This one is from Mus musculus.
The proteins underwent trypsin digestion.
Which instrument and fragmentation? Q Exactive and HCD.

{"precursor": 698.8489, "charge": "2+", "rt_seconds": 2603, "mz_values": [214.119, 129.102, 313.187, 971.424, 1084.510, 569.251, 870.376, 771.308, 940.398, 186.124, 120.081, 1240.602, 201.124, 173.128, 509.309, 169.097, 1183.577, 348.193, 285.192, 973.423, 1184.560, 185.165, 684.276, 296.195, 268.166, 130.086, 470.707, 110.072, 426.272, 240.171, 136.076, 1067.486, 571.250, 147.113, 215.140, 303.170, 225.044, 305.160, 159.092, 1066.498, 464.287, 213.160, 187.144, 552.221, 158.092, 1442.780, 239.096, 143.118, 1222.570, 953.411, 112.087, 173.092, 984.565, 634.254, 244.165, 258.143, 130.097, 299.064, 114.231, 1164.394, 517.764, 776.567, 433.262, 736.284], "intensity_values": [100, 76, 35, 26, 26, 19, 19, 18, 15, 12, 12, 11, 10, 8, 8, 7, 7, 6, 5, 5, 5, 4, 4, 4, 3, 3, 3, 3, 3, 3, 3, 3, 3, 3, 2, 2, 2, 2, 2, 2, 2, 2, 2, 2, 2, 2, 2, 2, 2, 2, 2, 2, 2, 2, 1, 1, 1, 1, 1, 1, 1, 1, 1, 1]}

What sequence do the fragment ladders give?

The 2+ precursor ion, m/z 698.8489, has neutral mass 1395.683 Da.

y ions in order from the C-terminus, measured from water plus a proton (19.018):
y? 569.251: +550.233 = an unassigned stretch
y? 684.276: +115.025 = D
y? 771.308: +87.032 = S
y? 870.376: +99.068 = V
y? 971.424: +101.048 = T
y? 1084.510: +113.086 = L/I
y? 1183.577: +99.067 = V
y? 1240.602: +57.025 = G
Last y -> MH+ (whole peptide): 156.09 = V with the terminal +57.02

Beginning at a proton (1.007), read the b ions from the N-terminus:
b2 214.119: +213.112 = a mass that would fit G + R, or N + V
b3 313.187: +99.068 = V
b4 426.272: +113.085 = L/I
b? 1222.570: +796.298 = an unassigned stretch
What is left from the last b ion to MH+ less water: 156.11 = R

b 1222.570 plus y 569.251 differs from the neutral mass plus two protons by 394.12 = an unassigned stretch

Combined: [+57.0215]-VGVLTVSD<gap 394.12>R. These steps give only the mass of each gap. Any L could be I.

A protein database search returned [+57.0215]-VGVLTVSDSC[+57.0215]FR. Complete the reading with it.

394.12 = SC[+57.0215]F (calculated 394.131)
Whole peptide: calculated 1395.682 Da, measured 1395.683.

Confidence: high, 90%
Fragment assignments: immonium R-NH3 112.087, immonium F 120.081, a1 129.102, y1-NH3 158.092, int. TV-CO 173.128, int. VL-CO 185.165, a2 186.124, int. LT-CO 187.144, int. TV 201.124, int. VL 213.160, b2 214.119, int. LT 215.140, a3 285.192, y2-NH3 305.160, b3 313.187, b4 426.272, b5-H2O 509.309, y4-NH3 552.221, y4 569.251, y5 684.276, y6 771.308, y7 870.376, y8-H2O 953.411, y8 971.424, y9-H2O 1066.498, y9-NH3 1067.486, y9 1084.510, y10 1183.577, b11 1222.570, y11 1240.602